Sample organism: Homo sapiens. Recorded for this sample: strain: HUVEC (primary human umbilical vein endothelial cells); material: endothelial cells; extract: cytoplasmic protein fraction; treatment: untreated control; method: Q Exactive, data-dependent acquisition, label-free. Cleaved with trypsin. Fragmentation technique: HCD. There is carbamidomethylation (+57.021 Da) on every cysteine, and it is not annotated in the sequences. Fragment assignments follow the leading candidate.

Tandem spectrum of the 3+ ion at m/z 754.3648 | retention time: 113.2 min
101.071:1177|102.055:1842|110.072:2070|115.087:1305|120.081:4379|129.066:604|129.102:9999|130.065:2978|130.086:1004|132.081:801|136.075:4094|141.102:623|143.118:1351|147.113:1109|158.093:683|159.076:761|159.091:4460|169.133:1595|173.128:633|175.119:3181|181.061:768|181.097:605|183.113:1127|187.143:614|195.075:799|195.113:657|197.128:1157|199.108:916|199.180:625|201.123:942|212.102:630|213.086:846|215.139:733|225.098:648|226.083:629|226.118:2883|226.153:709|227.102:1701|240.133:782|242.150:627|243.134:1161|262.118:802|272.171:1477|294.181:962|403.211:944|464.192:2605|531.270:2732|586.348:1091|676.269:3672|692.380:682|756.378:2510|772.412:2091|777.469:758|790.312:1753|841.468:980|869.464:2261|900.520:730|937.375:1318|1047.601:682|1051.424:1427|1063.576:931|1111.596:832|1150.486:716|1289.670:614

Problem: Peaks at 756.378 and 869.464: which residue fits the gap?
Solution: The distance between the peaks is 113.086, which fits the residue mass of leucine or isoleucine (L/I), 113.084.

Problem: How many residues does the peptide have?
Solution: Length: 18 residues.

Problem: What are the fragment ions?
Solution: 101.07 [imm. Q] | 102.06 [imm. E] | 120.08 [b2-NH3++] | 158.09 [y1-NH3] | 175.12 [y1] | 403.21 [b3] | 464.19 [y3] | 531.27 [b4] | 676.27 [y5] | 692.38 [b6-CH4SO] | 756.38 [b6] | 790.31 [y6] | 841.47 [a7] | 869.46 [b7] | 937.38 [y7] | 1051.42 [y8] | 1111.60 [b9] | 1150.49 [y9]

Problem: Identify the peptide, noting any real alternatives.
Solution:
1) RVM[Oxidation]QPQILEVNFNPDCER [0.99]

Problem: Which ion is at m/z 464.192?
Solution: m/z: 464.192 | Ion: y3 | Description: the last 3 residues (CER), charge 1+